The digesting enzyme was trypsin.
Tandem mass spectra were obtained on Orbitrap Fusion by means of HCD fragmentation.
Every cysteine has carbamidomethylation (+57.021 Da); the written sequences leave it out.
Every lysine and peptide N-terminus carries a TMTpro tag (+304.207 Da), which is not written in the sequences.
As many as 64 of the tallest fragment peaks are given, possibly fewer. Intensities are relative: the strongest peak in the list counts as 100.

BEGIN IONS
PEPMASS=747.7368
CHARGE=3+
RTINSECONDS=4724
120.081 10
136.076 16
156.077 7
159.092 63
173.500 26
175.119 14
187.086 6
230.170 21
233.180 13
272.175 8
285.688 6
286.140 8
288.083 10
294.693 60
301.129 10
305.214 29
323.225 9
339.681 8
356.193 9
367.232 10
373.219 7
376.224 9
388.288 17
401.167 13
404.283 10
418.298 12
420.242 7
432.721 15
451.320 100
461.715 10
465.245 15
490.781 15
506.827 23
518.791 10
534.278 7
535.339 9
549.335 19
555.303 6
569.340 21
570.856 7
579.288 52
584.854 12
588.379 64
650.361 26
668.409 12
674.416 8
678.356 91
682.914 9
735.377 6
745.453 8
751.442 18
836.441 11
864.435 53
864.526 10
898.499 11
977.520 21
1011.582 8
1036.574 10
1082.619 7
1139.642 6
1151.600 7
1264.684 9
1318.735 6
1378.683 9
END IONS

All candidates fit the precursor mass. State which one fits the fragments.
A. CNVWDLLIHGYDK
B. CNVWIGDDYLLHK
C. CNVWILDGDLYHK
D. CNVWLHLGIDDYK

Selected: C, CNVWILDGDLYHK.

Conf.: very strong
Explained peaks:
- y1, 451.32
- b3, 678.36
- y2, 588.38
- immonium W, 159.09
- y2(2+), 294.69
- b4, 864.44
- b2, 579.29
- whole tag, 305.21
- a3, 650.36
- b5, 977.52
- y3, 751.44
- immonium Y, 136.08
- b1, 465.25
- internal LDGD, 401.17
- a4, 836.44
- internal DGD, 288.08
- internal YH, 301.13
- y6(2+), 518.79
- y6, 1036.57
- y4, 864.53
- y3(2+), 376.22
- y8, 1264.68
- internal LDG, 286.14
- y7, 1151.60